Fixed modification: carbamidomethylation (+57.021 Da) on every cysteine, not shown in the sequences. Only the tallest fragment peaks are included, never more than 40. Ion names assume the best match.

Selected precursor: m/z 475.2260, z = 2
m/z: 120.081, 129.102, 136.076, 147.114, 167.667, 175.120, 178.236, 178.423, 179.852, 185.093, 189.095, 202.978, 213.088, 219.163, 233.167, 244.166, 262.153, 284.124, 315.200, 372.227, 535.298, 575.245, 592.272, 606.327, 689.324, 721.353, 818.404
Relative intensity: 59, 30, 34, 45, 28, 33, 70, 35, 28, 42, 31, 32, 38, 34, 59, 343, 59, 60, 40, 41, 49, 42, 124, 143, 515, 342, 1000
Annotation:
| m/z | ion |
|---|---|
| 129.102 | y1-H2O+ |
| 136.076 | imm(Y) |
| 147.114 | y1+ |
| 185.093 | PD-CO internal |
| 213.088 | PD internal |
| 244.166 | y2+ |
| 284.124 | PDA internal |
| 315.200 | y3+ |
| 372.227 | y4+ |
| 535.298 | y5+ |
| 575.245 | PDAYGA internal |
| 606.327 | y6+ |
| 721.353 | y7+ |
| 818.404 | y8+ |
Assignment: MPDAYGAPK
Assignment confidence: 99%
Modifications: none; Molecular formula: C42H64N10O13S; Calculated mass: 948.4375 Da; Precursor error: -0.1 ppm; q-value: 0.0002; Neutral mass: 948.437 Da; Order taken from the database: none

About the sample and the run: Species in the dataset: Spodoptera frugiperda and Trichoplusia ni. Sample details: strain: High Five; material: cells; extract: tryptic peptides, high pH reversed-phase prefractionated; method: MaxQuant Andromeda peak list, HCD FTMS. Protease: trypsin. These are deconvoluted peaks, so an ion of higher charge, the precursor included, can appear at its 1+ m/z.